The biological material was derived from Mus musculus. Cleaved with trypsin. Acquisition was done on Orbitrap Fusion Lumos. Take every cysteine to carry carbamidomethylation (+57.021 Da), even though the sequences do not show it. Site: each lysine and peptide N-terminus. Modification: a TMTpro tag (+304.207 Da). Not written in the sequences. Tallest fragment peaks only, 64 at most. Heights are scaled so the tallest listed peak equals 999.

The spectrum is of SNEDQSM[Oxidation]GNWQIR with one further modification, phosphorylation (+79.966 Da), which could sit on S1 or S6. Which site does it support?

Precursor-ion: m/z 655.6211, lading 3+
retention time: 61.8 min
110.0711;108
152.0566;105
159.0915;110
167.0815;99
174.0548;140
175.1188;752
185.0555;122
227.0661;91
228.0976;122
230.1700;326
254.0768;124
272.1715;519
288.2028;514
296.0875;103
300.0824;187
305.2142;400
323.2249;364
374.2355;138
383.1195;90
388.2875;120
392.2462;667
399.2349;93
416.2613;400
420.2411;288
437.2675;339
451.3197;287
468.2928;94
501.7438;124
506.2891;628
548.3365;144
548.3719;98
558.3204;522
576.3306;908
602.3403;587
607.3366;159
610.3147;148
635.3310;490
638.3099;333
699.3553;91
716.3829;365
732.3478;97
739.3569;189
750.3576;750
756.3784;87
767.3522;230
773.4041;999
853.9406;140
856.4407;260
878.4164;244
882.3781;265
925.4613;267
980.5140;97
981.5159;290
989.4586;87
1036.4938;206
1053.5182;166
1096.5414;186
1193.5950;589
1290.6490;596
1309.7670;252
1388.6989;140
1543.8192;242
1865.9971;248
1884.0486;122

When tested against b1 at 392.2462, b2 at 506.2891 and b4 at 750.3576, the placement at S6 holds and the placement at S1 does not. Result: site S6, SNEDQS[Phospho]M[Oxidation]GNWQIR.

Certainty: firm
Fragment annotation:
m/z 159.09: W immonium
m/z 175.12: y1
m/z 288.20: y2
m/z 305.21: intact tag
m/z 392.25: b1
m/z 399.23: y3-NH3
m/z 416.26: y3
m/z 506.29: b2
m/z 602.34: y4
m/z 607.34: a3
m/z 635.33: b3
m/z 699.36: y5-NH3
m/z 716.38: y5
m/z 732.35: b4-H2O
m/z 750.36: b4
m/z 756.38: y6-NH3
m/z 773.40: y6
m/z 856.44: y7-CH4SO
m/z 878.42: b5
m/z 989.46: y8-H3PO4